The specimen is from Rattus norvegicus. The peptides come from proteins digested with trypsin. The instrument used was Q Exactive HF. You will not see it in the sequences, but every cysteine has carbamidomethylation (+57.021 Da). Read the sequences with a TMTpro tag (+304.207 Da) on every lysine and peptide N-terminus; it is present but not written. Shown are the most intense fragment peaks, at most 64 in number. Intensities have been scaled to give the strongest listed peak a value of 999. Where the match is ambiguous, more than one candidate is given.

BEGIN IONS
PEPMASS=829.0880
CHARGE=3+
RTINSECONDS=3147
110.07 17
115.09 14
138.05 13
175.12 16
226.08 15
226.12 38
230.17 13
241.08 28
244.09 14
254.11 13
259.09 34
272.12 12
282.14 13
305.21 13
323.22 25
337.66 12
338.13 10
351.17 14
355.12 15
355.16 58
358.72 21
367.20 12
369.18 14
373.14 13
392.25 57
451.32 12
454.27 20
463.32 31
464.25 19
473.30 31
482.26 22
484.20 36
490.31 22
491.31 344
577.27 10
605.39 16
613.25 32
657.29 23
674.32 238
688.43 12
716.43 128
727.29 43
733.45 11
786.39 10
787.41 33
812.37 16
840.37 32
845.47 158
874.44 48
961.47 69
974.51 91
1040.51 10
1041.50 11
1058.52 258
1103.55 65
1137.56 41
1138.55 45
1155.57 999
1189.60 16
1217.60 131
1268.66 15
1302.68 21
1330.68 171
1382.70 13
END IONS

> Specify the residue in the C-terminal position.
It is arginine (R).

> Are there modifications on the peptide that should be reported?
None.

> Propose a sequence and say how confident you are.
SVPQEEENLPPSSLPSNNSR
Assignment confidence: 99%

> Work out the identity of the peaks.
ion	m/z
y(1)	175.12
EN-H2O internal	226.08
PQ internal	226.12
EE-H2O internal	241.08
EN internal	244.09
PSS-H2O internal	254.11
EE internal	259.09
PSS internal	272.12
PPS internal	282.14
intact tag	305.21
y(6)++	337.66
EEN-H2O internal	355.12
PQE internal	355.16
PPSS internal	369.18
EEN internal	373.14
b(1)	392.25
a(2)	463.32
b(2)-H2O	473.30
PPSSL internal	482.26
PQEE internal	484.20
b(2)	491.31
y(5)	577.27
PQEEE internal	613.25
y(6)-NH3	657.29
y(6)	674.32
a(4)	688.43
b(4)	716.43
PQEEEN internal	727.29
y(7)	787.41
b(5)	845.47
y(8)	874.44
y(9)	961.47
b(6)	974.51
y(10)-H2O	1040.51
y(10)-NH3	1041.50
y(10)	1058.52
b(7)	1103.55
y(11)-H2O	1137.56
y(11)-NH3	1138.55
y(11)	1155.57
a(8)	1189.60
b(8)	1217.60
y(12)	1268.66
a(9)	1302.68
b(9)	1330.68
y(13)	1382.70

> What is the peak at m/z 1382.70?
m/z 1382.70 is due to y(13), that is, the last 13 residues (NLPPSSLPSNNSR), charge 1+.

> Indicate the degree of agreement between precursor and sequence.
Error in ppm: +0.2 (calculated m/z 829.0878).

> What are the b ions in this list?
b1, b2, b4, b5, b6, b7, b8 and b9.

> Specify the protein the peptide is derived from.
Fragile X messenger ribonucleoprotein 1 (Fmr1, Q80WE1), residues 325 to 344.